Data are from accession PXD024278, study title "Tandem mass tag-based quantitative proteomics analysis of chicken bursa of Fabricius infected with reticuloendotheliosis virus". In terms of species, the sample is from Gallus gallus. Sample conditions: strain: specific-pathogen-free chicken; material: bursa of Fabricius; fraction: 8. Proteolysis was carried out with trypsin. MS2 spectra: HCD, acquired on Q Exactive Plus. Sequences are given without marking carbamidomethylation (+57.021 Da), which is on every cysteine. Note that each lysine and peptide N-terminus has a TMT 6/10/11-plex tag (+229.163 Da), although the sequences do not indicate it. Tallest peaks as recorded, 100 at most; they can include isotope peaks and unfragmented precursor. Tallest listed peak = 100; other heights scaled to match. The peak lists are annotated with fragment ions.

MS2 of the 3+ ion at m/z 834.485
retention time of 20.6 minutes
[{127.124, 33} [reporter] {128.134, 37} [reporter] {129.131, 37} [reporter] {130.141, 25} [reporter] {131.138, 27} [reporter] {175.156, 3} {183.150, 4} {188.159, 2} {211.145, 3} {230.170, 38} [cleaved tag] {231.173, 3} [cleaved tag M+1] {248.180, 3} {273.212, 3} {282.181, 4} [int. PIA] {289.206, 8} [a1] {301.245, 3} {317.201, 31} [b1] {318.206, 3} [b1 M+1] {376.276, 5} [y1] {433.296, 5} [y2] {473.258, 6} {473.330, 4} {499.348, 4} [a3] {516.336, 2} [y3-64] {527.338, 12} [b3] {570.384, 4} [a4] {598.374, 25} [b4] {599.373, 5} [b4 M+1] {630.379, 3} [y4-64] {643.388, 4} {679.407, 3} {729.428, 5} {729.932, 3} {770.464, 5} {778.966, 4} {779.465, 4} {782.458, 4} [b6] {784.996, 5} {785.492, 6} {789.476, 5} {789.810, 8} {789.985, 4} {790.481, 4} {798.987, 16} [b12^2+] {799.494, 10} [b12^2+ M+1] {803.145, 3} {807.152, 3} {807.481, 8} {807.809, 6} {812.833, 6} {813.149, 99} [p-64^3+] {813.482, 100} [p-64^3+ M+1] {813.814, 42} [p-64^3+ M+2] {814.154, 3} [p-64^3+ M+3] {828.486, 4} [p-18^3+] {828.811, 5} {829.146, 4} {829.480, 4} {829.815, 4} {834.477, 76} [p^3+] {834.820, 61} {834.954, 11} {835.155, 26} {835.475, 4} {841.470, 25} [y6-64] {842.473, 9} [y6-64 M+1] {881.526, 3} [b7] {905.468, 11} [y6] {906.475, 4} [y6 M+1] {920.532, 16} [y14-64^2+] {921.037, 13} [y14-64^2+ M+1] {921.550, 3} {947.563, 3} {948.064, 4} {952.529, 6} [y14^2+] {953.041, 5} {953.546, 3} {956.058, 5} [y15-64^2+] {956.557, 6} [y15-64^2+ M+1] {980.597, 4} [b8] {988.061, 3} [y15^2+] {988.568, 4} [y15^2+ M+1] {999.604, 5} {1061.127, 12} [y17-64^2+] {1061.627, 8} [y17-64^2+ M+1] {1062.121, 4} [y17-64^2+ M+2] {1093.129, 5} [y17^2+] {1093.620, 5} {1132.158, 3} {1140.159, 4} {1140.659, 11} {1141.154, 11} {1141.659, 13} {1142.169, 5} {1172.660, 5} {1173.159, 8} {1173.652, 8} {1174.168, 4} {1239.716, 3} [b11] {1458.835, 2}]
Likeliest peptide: SPIAPSVVTASKPNNM[Oxidation]GK (prob. 99%)
Modified residues: oxidation on M16 | Calculated mass: 2500.4292 Da | Matched intensity: 70% | Backbone bonds with an ion: 10 of 17 | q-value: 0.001 | Neutral mass: 2500.433 Da